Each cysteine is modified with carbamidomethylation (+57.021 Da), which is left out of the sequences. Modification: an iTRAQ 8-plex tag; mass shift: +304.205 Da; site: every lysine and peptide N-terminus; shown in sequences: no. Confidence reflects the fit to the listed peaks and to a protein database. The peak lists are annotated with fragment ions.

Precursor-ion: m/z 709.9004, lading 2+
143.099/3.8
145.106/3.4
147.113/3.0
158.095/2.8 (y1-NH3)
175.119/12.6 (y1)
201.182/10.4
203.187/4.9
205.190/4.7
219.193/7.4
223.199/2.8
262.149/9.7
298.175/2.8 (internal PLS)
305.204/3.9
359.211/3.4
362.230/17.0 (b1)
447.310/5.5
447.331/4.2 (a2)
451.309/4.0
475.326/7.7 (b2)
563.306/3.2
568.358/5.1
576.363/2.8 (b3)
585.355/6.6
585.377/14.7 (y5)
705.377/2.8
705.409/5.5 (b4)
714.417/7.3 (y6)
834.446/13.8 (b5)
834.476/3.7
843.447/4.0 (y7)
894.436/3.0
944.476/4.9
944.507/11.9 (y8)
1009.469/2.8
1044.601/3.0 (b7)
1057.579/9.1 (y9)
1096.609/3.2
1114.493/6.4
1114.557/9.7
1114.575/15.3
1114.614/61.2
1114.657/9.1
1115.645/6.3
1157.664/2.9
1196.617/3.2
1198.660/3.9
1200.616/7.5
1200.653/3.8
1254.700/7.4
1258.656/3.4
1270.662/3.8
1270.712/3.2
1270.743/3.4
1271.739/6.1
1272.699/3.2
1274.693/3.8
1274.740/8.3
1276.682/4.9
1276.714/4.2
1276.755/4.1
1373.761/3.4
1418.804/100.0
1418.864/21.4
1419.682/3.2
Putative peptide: GITEEPLSLR (0.98)
PTMs: only the fixed ones
Calculated monoisotopic mass: 1417.8083 Da
Error: -15.6 ppm
Bond coverage: 7 of 9
Species: Felis catus
Measured neutral mass: 1417.786 Da
Order not shown by the fragments: P6-L7, S8-L9

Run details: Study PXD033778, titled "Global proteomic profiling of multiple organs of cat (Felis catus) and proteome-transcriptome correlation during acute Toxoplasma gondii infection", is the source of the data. Sample organism: Felis catus. Cats were orally infected with Toxoplasma gondii PRU cysts or given PBS, and six organs were harvested on day 7 post-infection. iTRAQ 8-plex proteomics compared infected and control cats in each organ. Recorded for this sample: time: 7 days post-infection. The digestion used trypsin. Instrument | TripleTOF 5600.